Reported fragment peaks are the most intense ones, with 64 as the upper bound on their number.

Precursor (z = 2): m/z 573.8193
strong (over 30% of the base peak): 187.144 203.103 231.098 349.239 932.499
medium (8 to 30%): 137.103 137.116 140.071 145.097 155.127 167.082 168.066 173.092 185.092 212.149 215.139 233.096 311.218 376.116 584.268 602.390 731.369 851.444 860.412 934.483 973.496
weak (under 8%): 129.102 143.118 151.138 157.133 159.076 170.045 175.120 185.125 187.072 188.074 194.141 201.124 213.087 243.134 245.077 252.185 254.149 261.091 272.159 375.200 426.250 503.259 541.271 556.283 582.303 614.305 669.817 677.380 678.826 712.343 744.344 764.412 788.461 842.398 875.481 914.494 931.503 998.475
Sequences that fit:
1) TIGSGEPGVPTK(+4.03) | 99%
PTMs: a SILAC label on K12 | Formula: C49H79[2H]4N13O18 | Calculated monoisotopic mass: 1145.6230 Da | Precursor error: +0.9 ppm | Backbone bonds with an ion: 6 of 11 | Organism: Homo sapiens
Ions assigned: y1 +K(+4.03) (151.138), y2 +T (252.185), y3 +P (349.239), y6 +PGV (602.390), y9 +SGE (875.481), y10 +G (932.499), b2 +TI (215.139), b3 +G (272.159), y10-H2O (914.494), b3-H2O (254.149), a2 (187.144)

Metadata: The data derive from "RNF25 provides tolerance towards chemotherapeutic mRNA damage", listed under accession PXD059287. Organism: Homo sapiens. Peptides were generated by digestion with trypsin. Note that the data were acquired on Q Exactive Plus with HCD fragmentation.